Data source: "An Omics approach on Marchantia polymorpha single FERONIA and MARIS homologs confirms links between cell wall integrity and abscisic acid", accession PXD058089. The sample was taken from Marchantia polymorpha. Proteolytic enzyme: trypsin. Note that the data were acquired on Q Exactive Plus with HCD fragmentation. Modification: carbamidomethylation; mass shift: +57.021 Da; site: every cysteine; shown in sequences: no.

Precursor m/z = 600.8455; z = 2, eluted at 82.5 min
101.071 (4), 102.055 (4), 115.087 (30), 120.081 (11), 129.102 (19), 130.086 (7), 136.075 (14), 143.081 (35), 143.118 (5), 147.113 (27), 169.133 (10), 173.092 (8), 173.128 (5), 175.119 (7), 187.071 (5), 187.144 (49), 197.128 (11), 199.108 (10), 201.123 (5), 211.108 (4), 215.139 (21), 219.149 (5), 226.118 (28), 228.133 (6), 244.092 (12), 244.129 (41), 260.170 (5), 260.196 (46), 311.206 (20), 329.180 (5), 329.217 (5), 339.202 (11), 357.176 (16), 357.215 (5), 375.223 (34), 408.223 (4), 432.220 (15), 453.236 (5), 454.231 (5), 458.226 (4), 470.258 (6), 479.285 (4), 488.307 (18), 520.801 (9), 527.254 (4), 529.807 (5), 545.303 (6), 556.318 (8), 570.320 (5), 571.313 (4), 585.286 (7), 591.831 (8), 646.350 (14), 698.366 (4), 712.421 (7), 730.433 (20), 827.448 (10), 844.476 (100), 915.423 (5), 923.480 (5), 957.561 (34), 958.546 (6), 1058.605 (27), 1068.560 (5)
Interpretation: AATLNELIDLK [confident, 99%]
Calculated monoisotopic mass: 1199.6762 Da | Mass error: +0.2 ppm | Matched intensity: 77% | Bond coverage: 8 of 10 | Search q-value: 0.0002
Peak identities: y1 at 147.113 | y2 at 260.196 | y3 at 375.223 | y4 at 488.307 | y6 at 730.433 | y7 at 844.476 | y8 at 957.561 | y8²⁺ at 479.285 | y9 at 1058.605 | y9²⁺ at 529.807 | b2 at 143.081 | b3 at 244.129 | b4 at 357.215 | y1-H2O at 129.102 | y1-NH3 at 130.086 | y6-H2O at 712.421 | y7-NH3 at 827.448 | y9-H2O²⁺ at 520.801 | y10-H2O²⁺ at 556.318 | b3-H2O at 226.118 | b4-H2O at 339.202 | b5-NH3 at 454.231 | b9-H2O at 923.480 | a2 at 115.087 | a4 at 329.217 | internal AT at 173.092 | internal TL-CO at 187.144 | internal TL-H2O at 197.128 | internal TL at 215.139 | internal LN at 228.133 | internal NE at 244.092 | internal TLN at 329.180 | internal LNE at 357.176 | internal TLNE at 458.226 | internal LNEL at 470.258 | Imm-E at 102.055